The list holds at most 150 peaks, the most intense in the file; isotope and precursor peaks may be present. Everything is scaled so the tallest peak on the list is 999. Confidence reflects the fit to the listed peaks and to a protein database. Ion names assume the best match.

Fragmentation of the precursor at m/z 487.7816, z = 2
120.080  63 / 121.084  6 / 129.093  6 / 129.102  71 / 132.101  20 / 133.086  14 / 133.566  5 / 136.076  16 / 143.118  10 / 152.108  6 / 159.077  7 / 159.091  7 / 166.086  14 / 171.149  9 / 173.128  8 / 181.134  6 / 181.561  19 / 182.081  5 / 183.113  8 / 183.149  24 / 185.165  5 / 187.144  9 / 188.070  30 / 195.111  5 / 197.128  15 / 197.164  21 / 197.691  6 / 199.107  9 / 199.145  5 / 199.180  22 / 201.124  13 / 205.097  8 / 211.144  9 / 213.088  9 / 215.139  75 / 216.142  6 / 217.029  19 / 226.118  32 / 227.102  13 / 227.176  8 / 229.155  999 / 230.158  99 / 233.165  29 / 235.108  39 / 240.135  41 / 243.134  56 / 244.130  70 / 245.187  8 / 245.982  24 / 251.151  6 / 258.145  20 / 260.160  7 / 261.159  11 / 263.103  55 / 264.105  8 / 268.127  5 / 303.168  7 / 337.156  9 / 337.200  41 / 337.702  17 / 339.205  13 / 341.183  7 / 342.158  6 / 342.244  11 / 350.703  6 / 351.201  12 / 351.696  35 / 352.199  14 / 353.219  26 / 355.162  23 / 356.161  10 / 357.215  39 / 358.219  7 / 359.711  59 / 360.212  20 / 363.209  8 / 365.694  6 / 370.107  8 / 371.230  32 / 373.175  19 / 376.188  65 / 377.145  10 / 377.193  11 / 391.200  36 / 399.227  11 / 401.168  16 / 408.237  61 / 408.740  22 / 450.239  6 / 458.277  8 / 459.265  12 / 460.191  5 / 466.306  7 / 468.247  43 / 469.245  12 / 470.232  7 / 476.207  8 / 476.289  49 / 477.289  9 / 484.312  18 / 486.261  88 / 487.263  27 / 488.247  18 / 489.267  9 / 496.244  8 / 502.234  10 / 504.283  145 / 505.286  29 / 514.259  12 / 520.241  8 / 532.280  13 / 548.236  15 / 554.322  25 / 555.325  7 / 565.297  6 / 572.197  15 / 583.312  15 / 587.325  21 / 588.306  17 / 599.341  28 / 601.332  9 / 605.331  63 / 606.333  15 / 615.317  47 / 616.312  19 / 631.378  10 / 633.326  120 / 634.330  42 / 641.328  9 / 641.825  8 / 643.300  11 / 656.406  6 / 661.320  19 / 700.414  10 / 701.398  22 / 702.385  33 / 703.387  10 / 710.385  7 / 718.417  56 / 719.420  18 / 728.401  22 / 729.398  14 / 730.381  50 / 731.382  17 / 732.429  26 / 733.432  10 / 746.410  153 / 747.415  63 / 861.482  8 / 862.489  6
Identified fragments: 120.080 = F immonium, 121.084 = F immonium isotope, 132.101 = y1, 211.144 = y2-H2O, 215.139 = a2, 216.142 = a2 isotope, 229.155 = y2, 230.158 = y2 isotope, 233.165 = int FL-CO, 235.108 = int DF-CO, 240.135 = int EK-H2O, 243.134 = b2, 244.130 = int KD, 258.145 = int EK, 261.159 = int FL, 263.103 = int DF, 264.105 = int DF isotope, 342.244 = y3, 353.219 = b3-H2O, 355.162 = int EKD-H2O, 371.230 = b3, 373.175 = int EKD, 376.188 = int DFL, 377.193 = int DFL isotope, 391.200 = int KDF, 468.247 = b4-H2O, 504.283 = int KDFL, 505.286 = int KDFL isotope, 520.241 = int EKDF, 605.331 = a5, 606.333 = a5 isotope, 615.317 = b5-H2O, 633.326 = b5, 634.330 = b5 isotope, 718.417 = a6, 719.420 = a6 isotope, 728.401 = b6-H2O, 729.398 = b6-H2O isotope, 732.429 = y6, 733.432 = y6 isotope, 746.410 = b6, 747.415 = b6 isotope, 861.482 = y7, 862.489 = y7 isotope
Putative peptide: LEKDFLPL (near certain)
PTMs: none
Elemental formula: C47H75N9O13
Calculated mass: 973.5484 Da
Share of listed intensity explained: 62%
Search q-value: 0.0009
Protein match: 2',3'-cyclic-nucleotide 3'-phosphodiesterase (CNP, P09543)
Organism: Homo sapiens
Observed mass: 973.549 Da
Termini: one end was not made by the enzyme

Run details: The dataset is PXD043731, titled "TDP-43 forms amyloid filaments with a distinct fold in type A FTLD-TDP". Sample: Homo sapiens. enzyme=chymotrypsin. Run on Orbitrap Eclipse, fragmented with HCD.